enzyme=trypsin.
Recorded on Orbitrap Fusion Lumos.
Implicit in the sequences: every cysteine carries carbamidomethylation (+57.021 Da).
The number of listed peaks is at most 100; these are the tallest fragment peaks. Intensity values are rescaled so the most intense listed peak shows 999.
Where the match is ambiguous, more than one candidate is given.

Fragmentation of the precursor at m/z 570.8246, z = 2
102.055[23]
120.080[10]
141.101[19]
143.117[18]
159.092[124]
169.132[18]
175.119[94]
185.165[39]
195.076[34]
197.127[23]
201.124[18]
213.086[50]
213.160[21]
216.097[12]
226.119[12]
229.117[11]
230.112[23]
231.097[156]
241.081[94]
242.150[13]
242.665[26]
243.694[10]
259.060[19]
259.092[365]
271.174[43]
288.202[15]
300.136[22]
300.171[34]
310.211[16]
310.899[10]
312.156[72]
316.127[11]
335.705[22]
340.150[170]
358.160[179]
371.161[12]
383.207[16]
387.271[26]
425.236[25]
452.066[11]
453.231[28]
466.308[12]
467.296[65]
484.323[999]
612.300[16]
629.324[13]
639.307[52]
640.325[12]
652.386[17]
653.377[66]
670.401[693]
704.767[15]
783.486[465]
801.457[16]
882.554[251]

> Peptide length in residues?
Residues: 9.

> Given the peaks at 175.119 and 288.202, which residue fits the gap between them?
The difference is 113.083, which corresponds to leucine or isoleucine (L/I), residue mass 113.084.

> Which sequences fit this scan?
- EEVLWPVLR	99%

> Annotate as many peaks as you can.
102.06 a1, 159.09 W immonium, 169.13 int PV-CO, 175.12 y1, 185.17 int VL-CO, 197.13 int PV, 201.12 int EV-CO, 213.16 int VL, 229.12 int EV, 231.10 a2, 241.08 b2-H2O, 242.67 y4++, 259.09 b2, 271.17 y2-NH3, 288.20 y2, 300.17 int LW, 310.21 int PVL, 335.71 y5++, 340.15 b3-H2O, 358.16 b3, 383.21 int WPV, 387.27 y3, 453.23 b4-H2O, 467.30 y4-NH3, 484.32 y4, 639.31 b5-H2O, 653.38 y5-NH3, 670.40 y5, 783.49 y6, 882.55 y7

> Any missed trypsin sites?
No missed cleavages.

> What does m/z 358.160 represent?
Ion: b3. m/z: 358.160. Corresponds to the first 3 residues (EEV), charge 1+.

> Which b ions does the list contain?
b2 and b3.

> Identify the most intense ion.
m/z 484.323 is labelled y4, which refers to the last 4 residues (PVLR), charge 1+.